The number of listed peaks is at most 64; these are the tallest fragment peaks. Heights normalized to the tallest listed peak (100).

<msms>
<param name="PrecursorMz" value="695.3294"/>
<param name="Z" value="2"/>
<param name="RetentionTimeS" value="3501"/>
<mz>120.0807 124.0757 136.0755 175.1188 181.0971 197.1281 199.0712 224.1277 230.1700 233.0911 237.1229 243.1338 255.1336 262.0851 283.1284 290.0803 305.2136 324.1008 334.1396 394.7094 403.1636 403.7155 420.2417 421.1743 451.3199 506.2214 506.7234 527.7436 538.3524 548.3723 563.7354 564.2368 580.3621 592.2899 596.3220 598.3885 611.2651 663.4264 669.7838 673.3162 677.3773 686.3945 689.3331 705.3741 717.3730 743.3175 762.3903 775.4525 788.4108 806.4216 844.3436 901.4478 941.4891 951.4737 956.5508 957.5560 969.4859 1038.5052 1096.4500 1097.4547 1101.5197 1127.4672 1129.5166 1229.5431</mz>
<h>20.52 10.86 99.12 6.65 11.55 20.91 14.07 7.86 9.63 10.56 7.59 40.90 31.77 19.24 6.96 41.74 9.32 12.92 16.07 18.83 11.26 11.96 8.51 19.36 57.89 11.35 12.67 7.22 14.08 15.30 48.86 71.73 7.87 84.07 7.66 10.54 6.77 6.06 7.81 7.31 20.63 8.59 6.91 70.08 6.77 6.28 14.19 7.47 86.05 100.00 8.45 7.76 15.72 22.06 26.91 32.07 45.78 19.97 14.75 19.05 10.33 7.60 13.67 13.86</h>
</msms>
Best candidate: [TMTpro]-DGDITYC[Carbamidomethyl]EL
ID confidence: almost certain
Close rivals: none
Mods: a TMTpro tag on the N-terminus and carbamidomethylation on C7 | Monoisotopic mass: 1388.6454 Da | Cleavages seen: 6 of 8 | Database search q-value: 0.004 | Cleavage: one end was not made by the enzyme | Residues the ladder does not order: G2-D3, E8-L9
Fragment assignments:
| m/z | ion |
|---|---|
| 136.08 | imm. Y |
| 243.13 | y2-H2O |
| 262.09 | int. C[Carbamidomethyl]E-CO |
| 290.08 | int. C[Carbamidomethyl]E |
| 305.21 | whole tag |
| 324.10 | int. YC[Carbamidomethyl] |
| 403.16 | y3-H2O |
| 420.24 | b1 |
| 421.17 | y3 |
| 592.29 | b3 |
| 677.38 | a4 |
| 705.37 | b4 |
| 788.41 | b5-H2O |
| 806.42 | b5 |
| 941.49 | a6 |
| 951.47 | b6-H2O |
| 969.49 | b6 |
| 1101.52 | a7 |
| 1129.52 | b7 |

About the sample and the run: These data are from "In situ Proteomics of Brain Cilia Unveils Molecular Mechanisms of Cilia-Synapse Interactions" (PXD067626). The sample derives from Mus musculus. The sample: extract: streptavidin-enriched biotinylated proteins; fraction: fraction 1. For digestion, trypsin was used. The data were collected using HCD fragmentation.